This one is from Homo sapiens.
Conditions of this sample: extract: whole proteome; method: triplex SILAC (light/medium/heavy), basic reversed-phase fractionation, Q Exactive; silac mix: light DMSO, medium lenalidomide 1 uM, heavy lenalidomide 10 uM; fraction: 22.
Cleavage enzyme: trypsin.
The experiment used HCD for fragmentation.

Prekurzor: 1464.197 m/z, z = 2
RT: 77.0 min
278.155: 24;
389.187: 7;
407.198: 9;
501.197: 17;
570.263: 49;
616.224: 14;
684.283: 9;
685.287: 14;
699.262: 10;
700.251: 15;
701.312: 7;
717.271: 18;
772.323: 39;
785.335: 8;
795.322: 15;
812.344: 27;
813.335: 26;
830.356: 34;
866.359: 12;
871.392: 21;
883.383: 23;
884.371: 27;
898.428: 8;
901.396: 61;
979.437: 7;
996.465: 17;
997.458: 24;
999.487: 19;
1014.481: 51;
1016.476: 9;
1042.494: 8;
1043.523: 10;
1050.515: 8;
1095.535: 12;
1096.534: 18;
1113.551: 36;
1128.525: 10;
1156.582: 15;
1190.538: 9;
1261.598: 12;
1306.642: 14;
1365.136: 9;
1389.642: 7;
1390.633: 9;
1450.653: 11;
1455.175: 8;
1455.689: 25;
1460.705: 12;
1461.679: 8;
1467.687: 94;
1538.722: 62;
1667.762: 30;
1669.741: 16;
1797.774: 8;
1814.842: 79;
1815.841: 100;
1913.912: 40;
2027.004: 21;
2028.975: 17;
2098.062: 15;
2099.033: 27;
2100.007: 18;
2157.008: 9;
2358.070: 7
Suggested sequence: AEDNADTLALVFEAPNQEKVSDYEMK
Certainty: 99%
Mods: none | Molecular formula: C126H195N31O47S | Monoisotopic mass: 2926.3542 Da | Cleavages seen: 19 of 25 | Protein match: Proliferating cell nuclear antigen (PCNA, P12004) | Protein positions: 92-117 | Stretches of unproven order: A1-D3, N4-A5, P15-Q17, M25-K26
Peaks accounted for:
y2: 278.155
y3: 407.198
y4: 570.263
y5: 685.287
y6: 772.323
y7: 871.392
y8: 999.487
y9: 1128.525
y12: 1467.687
y13: 1538.722
y14: 1667.762
y15: 1814.842
y16: 1913.912
y17: 2027.004
y20^2: 1156.582
y23^2: 1306.642
b5: 501.197
b6: 616.224
b7: 717.271
b8: 830.356
b9: 901.396
b10: 1014.481
b11: 1113.551
b14: 1460.705
y3-18: 389.187
y12-17: 1450.653
b7-18: 699.262
b7-17: 700.251
b8-18: 812.344
b8-17: 813.335
b9-18: 883.383
b9-17: 884.371
b10-18: 996.465
b10-17: 997.458
b11-18: 1095.535
precursor-18^2: 1455.175
precursor-17^2: 1455.689
y15+i: 1815.841